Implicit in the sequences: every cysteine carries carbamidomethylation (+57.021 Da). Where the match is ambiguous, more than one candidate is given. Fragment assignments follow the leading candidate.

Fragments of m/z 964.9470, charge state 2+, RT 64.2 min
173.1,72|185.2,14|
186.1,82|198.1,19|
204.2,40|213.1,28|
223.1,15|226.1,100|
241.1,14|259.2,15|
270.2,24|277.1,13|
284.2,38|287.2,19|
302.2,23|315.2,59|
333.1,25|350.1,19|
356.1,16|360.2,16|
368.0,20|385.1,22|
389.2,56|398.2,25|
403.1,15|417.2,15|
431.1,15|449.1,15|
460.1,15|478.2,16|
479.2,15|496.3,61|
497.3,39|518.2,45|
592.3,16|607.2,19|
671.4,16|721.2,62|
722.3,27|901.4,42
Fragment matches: y2 (204.2), y3 (333.1), y4 (496.3), y6 (721.2), b1 (173.1), b2 (302.2), b3 (403.1), b4 (460.1), y2-H2O (186.1), y3-H2O (315.2), y4-H2O (478.2), y5-NH3 (607.2), b3-H2O (385.1), b6-H2O or y12²⁺ (671.4), y6 isotope (722.3)
Assignment: [Carbamyl]-EETGKTAFETAPQYEGK - probable, 85%
Modifications: carbamylation on the N-terminus
Formula: C83H125N21O32
Precursor mass error: -0.3 ppm
Intensity explained: 46%
Cleavages seen: 8 of 16
Protein match: Ketol-acid reductoisomerase (NADP(+)) (ilvC, P58256)
Location: 332-348
Taxon: Escherichia coli
Precursor neutral mass: 1927.879 Da
Residues whose order the peaks leave open: K5-A11, P12-Q13, G16-K17

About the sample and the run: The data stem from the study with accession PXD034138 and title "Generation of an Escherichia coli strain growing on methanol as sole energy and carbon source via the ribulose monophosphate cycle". The sample was prepared from Escherichia coli. The sample: material: cells. Protein cleavage by trypsin. The measurements were made on Orbitrap Fusion Lumos. MS2 resolution: low (0.5 m/z tolerance).